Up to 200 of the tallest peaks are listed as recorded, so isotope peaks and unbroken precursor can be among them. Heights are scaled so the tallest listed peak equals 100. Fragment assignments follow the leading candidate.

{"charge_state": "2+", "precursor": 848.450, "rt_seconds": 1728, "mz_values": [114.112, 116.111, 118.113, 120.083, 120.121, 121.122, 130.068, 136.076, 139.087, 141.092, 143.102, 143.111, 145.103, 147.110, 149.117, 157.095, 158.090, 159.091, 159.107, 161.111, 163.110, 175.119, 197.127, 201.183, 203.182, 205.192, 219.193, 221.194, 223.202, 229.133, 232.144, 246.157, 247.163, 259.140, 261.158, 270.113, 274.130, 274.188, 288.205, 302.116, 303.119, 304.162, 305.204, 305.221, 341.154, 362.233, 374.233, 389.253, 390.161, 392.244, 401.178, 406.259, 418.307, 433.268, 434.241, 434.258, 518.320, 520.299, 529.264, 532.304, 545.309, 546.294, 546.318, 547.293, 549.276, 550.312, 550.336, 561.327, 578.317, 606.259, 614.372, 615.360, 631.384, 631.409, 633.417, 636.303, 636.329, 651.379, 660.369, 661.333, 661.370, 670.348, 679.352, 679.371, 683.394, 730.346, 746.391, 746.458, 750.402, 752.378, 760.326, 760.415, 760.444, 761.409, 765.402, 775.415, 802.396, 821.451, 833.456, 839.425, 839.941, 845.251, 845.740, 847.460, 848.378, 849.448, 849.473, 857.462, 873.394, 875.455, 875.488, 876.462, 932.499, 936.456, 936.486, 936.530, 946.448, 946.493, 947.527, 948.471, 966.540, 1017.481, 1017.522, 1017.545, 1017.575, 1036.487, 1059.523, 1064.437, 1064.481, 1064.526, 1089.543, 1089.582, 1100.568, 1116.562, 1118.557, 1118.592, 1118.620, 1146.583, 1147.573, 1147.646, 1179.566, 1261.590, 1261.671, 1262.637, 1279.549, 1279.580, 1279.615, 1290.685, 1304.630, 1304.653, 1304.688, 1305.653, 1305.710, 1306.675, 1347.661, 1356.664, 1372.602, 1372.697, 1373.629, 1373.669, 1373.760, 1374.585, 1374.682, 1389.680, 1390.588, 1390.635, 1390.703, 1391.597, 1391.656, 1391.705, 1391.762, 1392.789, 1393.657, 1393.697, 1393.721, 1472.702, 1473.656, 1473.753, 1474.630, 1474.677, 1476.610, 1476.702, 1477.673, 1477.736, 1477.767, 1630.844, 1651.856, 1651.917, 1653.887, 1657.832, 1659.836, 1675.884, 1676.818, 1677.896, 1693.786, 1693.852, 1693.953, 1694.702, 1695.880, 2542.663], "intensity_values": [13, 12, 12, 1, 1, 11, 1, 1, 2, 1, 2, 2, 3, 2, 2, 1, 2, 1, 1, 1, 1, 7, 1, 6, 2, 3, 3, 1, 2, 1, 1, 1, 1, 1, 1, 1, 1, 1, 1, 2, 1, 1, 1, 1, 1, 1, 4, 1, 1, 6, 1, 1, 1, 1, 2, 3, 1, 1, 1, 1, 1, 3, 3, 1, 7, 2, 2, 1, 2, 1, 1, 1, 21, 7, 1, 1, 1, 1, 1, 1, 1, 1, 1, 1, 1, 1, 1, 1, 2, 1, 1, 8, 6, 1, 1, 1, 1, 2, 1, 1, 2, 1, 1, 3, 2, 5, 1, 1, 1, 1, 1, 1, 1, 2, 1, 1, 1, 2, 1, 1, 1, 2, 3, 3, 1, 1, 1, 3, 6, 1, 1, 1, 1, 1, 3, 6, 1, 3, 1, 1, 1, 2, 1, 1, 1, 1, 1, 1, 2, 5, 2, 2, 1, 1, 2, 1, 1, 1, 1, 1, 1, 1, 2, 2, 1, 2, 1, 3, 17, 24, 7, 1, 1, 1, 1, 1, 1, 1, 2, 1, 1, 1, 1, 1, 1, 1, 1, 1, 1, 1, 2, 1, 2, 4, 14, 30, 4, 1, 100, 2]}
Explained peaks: 175.119 y1 +R, 389.253 y3 +IT, 760.444 y7, 875.455 y8 +D, 946.493 y9 +A, 1017.522 y10 +A, 1118.592 y11 +T, 1304.653 y12 +W, 392.244 b1 +(+304.21)-S, 578.317 b2 +W, 679.371 b3 +T, 750.402 b4 +A, 821.451 b5 +A, 936.486 b6 +D, 158.090 y1-NH3, 259.140 y2-NH3, 857.462 y8-H2O, 1100.568 y11-H2O, 661.370 b3-H2O, 550.336 a2, 651.379 a3, 839.941 parent-NH3++, 159.091 immonium W, 114.112 tag reporter, 116.111 tag reporter, 118.113 tag reporter, 120.121 tag reporter, 121.122 tag reporter, 1305.653 y12 isotope
Proposed peptide: (+304.21)-SWTAADTAAQITR 90%
Modifications: an iTRAQ 8-plex tag on the N-terminus | Elemental formula: C66[13C]7H118N21[15N]O24 | Calculated mass: 1694.8895 Da | Matched intensity: 19% | Precursor neutral mass: 1694.885 Da | Order taken from the database: T7-Q10, I11-T12

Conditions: Sample from Felis catus. Conditions of this sample: time: 7 days post-infection. Protease: trypsin. Instrument used: TripleTOF 5600.